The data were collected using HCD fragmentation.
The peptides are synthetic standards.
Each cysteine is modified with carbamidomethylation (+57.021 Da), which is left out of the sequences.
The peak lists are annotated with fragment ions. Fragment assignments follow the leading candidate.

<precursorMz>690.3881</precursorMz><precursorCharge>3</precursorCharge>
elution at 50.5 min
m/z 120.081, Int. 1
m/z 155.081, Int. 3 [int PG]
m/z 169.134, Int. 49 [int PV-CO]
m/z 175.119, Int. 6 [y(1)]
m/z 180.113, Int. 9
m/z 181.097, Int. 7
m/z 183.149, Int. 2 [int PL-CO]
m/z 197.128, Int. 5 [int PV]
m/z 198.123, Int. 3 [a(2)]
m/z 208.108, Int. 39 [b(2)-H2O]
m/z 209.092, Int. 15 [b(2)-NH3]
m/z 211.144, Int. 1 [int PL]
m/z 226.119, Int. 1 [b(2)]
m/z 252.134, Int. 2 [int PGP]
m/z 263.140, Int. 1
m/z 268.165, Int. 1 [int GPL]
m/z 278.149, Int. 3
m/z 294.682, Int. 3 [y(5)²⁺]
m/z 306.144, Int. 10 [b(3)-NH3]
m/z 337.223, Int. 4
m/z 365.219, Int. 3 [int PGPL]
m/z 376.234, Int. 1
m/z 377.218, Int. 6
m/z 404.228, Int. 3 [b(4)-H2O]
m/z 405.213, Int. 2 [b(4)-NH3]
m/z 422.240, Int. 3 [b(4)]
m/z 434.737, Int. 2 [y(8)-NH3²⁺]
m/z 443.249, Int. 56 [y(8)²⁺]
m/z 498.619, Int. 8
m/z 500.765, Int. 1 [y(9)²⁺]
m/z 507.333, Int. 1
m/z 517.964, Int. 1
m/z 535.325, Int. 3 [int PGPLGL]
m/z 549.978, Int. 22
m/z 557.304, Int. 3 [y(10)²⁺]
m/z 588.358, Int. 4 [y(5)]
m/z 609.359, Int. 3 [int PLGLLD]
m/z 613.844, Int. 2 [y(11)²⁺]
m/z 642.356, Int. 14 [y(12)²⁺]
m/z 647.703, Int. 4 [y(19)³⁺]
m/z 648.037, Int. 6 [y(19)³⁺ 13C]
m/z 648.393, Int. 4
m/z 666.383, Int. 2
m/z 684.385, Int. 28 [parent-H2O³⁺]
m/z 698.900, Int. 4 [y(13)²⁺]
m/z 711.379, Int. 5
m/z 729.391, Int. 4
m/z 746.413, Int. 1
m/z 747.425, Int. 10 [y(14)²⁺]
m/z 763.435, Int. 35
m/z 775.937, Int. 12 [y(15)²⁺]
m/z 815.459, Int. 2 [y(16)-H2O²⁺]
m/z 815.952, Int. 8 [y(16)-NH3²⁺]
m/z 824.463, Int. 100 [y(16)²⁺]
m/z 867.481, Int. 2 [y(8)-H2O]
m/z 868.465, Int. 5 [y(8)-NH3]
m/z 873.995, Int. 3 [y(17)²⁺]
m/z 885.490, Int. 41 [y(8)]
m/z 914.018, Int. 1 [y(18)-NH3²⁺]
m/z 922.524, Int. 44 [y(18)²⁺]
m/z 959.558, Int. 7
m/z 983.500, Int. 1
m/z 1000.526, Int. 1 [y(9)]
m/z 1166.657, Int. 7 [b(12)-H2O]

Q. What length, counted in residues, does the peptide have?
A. Number of residues: 20.

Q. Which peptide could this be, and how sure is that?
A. QPPVPGPLGLLDPAEGLSRR (secure)